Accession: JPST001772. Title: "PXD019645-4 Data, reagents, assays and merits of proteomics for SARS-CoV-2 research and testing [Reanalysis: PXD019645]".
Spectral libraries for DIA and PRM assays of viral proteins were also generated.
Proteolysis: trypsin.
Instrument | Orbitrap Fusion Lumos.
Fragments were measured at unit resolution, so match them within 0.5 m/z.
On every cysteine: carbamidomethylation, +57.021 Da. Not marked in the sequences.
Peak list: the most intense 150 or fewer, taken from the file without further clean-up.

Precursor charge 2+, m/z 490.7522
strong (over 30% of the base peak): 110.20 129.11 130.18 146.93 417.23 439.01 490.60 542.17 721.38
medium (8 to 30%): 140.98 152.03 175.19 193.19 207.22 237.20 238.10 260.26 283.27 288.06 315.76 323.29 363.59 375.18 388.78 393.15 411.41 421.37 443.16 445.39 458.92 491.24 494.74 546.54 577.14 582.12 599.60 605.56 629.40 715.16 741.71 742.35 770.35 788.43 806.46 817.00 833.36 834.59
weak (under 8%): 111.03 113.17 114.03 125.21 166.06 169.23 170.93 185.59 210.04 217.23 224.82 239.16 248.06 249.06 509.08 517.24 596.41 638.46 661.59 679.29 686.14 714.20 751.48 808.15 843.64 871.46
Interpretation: M[Oxidation]GPHPNAIK (99%)
Chemical formula: C42H69N13O12S; Monoisotopic mass: 979.4909 Da; Error: -1.1 ppm; Matched intensity: 34%; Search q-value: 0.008; Observed mass: 979.490 Da
Assignments: immonium H = 110.20 | y1-H2O = 129.11 | y1 = 146.93 | y2 = 260.26 | y7²⁺ = 388.78 | y8²⁺ = 417.23 | b4 = 439.01 | y4 = 445.39 | y5 = 542.17 | y6 = 679.29 | b7 = 721.38 | y8 = 833.36